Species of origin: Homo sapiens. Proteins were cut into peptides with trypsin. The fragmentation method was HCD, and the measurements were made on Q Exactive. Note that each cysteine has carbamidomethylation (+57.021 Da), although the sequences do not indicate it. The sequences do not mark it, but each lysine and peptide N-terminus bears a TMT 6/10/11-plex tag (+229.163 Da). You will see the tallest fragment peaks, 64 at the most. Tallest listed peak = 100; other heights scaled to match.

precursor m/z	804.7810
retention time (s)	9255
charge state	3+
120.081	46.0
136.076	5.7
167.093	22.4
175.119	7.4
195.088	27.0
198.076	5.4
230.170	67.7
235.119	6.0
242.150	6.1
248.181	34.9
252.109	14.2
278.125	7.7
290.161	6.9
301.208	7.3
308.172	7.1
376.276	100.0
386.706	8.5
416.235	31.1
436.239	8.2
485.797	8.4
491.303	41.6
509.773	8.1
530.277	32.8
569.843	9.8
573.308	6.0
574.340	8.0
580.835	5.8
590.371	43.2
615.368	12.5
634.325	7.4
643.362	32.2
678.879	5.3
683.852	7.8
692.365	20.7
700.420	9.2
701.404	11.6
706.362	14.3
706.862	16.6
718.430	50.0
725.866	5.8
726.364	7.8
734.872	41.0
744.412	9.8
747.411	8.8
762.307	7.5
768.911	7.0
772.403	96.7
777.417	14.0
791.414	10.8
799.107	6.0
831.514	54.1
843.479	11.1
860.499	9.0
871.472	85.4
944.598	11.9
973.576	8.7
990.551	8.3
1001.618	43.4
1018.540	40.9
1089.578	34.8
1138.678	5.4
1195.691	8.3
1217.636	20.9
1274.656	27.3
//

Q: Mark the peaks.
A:
376.276	y1 +K
491.303	y2 +D
590.371	y3 +V
718.430	y4 +Q
831.514	y5 +I
944.598	y6 +I
1001.618	y7 +G
1138.678	y8 +H
569.843	y8^2+
1195.691	y9 +G
301.208	b1 +A
416.235	b2 +D
530.277	b3 +N
643.362	b4 +I
772.403	b5 +E
871.472	b6 +V
1018.540	b7 +F
1089.578	b8 +A
1217.636	b9 +Q
1274.656	b10 +G
706.362	b11^2+ +H
734.872	b12^2+ +G
791.414	b13^2+ +I
700.420	y4-H2O
701.404	y4-NH3
990.551	y16-NH3^2+
725.866	b12-H2O^2+
726.364	b12-NH3^2+
615.368	a4
744.412	a5
843.479	a6
799.107	precursor-NH3^3+
167.093	int. GH-CO
195.088	int. GH
242.150	int. IQ
252.109	int. GHG
308.172	int. HGI
120.081	imm. F
230.170	cleaved tag
706.862	b11^2+ M+1

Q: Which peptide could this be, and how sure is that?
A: ADNIEVFAQGHGIIQVDK
ID confidence: 0.99

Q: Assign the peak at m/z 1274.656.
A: m/z 1274.656 is b10: the first 10 residues (ADNIEVFAQG), charge 1+.

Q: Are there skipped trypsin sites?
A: Count: 0.